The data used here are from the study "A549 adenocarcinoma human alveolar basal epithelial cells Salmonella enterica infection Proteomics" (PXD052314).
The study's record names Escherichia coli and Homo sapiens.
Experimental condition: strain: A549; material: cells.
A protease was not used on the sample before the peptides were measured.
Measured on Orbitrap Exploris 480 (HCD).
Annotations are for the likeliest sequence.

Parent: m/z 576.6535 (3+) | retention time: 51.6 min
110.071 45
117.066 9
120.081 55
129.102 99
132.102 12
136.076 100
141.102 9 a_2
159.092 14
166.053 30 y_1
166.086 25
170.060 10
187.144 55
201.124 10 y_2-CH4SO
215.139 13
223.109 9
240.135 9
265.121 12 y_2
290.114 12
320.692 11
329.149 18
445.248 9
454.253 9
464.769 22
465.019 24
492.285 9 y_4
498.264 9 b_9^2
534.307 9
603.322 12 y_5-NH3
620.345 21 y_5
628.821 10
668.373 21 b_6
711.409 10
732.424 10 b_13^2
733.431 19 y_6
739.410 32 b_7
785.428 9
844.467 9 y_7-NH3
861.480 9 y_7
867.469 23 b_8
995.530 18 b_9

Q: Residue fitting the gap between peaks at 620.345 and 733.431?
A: The difference is 113.086, which corresponds to leucine or isoleucine (L/I), residue mass 113.084.

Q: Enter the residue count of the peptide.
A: A total of 15 residues.

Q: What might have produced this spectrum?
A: APTRELAQQIQKVVM[Oxidation]
Confidence: near certain

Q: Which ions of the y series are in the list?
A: y1, y2, y4, y5, y6 and y7.

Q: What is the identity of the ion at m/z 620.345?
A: The ion observed at m/z 620.345 is y_5. It represents the last 5 residues (QKVVM), charge 1+.

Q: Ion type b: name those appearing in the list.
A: b6, b7, b8, b9 and b13.